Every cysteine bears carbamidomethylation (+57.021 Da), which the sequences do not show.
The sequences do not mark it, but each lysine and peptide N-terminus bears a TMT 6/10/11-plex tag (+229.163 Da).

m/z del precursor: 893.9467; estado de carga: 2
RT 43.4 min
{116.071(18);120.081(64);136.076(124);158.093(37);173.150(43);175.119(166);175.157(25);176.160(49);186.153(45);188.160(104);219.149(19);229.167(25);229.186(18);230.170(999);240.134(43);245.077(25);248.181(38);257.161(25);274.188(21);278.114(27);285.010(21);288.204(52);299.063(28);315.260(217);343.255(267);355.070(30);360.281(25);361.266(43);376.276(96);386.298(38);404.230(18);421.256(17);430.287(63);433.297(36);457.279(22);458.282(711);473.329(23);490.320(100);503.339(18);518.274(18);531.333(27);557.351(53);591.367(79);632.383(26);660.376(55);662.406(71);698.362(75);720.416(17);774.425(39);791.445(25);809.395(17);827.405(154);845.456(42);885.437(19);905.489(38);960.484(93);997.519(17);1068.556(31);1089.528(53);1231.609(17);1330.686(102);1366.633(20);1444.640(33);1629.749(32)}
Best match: LSTENADEYNFVR
Confidence in the match: 99%
Calculated mass: 1785.8736 Da; Precursor mass error: +2.9 ppm; Backbone bonds with an ion: 11 of 12; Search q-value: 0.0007; Source protein: Homeodomain-interacting protein kinase 3 (Hipk3, Q9ERH7); Protein positions: 248-260; Precursor neutral mass: 1785.879 Da
What each peak is:
ion	m/z
immonium F	120.081
immonium Y	136.076
y1-NH3	158.093
y1	175.119
tag ion	230.170
y2-NH3	257.161
y2	274.188
a1	315.260
b1	343.255
y3-NH3	404.230
y3	421.256
b2	430.287
a3	503.339
y4-NH3	518.274
b3	531.333
a4	632.383
b4	660.376
y5	698.362
b5	774.425
y6-H2O	809.395
y6	827.405
b6	845.456
p-NH3^2	885.437
b7	960.484
b8	1089.528
b10	1366.633
y12	1444.640

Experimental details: The biological material was derived from Mus musculus. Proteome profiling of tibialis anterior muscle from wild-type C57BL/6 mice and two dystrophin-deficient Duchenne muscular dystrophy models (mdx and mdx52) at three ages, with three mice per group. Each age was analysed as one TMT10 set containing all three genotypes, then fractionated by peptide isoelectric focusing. The sample: strain: C57BL/6 background; material: tibialis anterior muscle; health: mixed: healthy and Duchenne muscular dystrophy models; multiplexed genotypes: wild type, mdx, mdx52 (3 mice each); fraction: IEF fraction 25. The protease here was trypsin. Instrument: Q Exactive; fragmentation: HCD.